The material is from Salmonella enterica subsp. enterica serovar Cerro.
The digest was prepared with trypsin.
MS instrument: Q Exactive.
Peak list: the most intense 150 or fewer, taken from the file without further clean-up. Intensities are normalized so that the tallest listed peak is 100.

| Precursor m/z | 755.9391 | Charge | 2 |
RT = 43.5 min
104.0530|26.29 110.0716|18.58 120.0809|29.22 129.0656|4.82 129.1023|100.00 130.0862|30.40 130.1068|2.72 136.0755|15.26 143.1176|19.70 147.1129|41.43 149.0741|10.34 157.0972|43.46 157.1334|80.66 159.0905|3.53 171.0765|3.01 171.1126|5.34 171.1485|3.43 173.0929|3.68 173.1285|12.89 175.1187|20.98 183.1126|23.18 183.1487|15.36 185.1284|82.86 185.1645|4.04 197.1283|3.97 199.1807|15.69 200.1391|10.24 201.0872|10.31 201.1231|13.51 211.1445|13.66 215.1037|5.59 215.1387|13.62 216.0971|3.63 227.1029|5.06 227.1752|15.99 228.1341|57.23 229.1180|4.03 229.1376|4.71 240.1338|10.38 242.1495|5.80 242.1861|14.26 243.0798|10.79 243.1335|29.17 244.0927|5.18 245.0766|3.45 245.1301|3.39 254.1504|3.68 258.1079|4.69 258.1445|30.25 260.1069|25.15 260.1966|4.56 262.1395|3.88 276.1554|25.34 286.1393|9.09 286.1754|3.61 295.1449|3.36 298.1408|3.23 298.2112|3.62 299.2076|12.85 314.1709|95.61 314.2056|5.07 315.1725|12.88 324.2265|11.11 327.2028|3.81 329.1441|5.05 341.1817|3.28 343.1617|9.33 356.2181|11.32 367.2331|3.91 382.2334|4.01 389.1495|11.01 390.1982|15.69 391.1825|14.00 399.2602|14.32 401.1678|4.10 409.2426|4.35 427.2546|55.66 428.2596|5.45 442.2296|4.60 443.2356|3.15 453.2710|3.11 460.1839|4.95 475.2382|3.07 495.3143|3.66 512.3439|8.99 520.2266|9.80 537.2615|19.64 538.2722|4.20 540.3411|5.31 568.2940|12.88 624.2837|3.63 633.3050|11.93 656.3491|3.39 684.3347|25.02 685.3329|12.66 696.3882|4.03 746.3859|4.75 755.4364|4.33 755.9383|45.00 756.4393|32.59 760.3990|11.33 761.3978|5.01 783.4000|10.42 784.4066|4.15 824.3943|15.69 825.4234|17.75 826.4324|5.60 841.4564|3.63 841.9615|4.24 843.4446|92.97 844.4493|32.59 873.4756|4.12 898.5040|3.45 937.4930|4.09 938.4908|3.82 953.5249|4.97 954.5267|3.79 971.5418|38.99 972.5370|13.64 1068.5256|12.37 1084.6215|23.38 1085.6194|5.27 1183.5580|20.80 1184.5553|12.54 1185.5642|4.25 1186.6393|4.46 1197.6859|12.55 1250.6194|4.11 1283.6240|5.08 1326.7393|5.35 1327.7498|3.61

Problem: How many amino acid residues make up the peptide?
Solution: It has 13 residues.

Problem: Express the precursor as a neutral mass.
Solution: Neutral mass = 2 × (m/z − 1.00728) = 1509.864 Da.

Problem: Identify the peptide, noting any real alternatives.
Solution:
1. ALELLKPLLEDEK (prob. 99%)

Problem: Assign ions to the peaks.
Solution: 147.1129 = y1+, 276.1554 = y2+, 391.1825 = y3+, 520.2266 = y4+, 633.3050 = y5+, 746.3859 = y6+, 843.4446 = y7+, 971.5418 = y8+, 1084.6215 = y9+, 1326.7393 = y11+, 185.1284 = b2+, 314.1709 = b3+, 427.2546 = b4+, 540.3411 = b5+, 129.1023 = y1-H2O+, 130.0862 = y1-NH3+, 258.1445 = y2-H2O+, 953.5249 = y8-H2O+, 409.2426 = b4-H2O+, 157.1334 = a2+, 286.1754 = a3+, 399.2602 = a4+, 512.3439 = a5+, 755.9383 = p++, 183.1487 = PL-CO internal, 199.1807 = LL-CO internal, 211.1445 = PL internal, 215.1387 = LE-CO internal, 227.1752 = LL internal, 242.1861 = LK internal, 243.1335 = LE internal, 245.0766 = ED internal, 324.2265 = PLL internal, 356.2181 = LEL internal, 453.2710 = PLLE internal, 568.2940 = PLLED internal, 130.1068 = y1-H2O+ isotope, 315.1725 = b3+ isotope, 428.2596 = b4+ isotope, 756.4393 = p++ isotope, 844.4493 = y7+ isotope, 954.5267 = y8-H2O+ isotope, 972.5370 = y8+ isotope, 1085.6194 = y9+ isotope, 1327.7498 = y11+ isotope
Further peaks fit a co-eluting peptide: VGAVDGDIVFFGADK, charge 2, m/z 755.38; its peaks: 157.0972 = b2+, 228.1341 = b3+, 262.1395 = y2+, 327.2028 = b4+, 390.1982 = y4+, 442.2296 = b5+, 684.3347 = y6+, 783.4000 = y7+, 826.4324 = b9+, 1183.5580 = y11+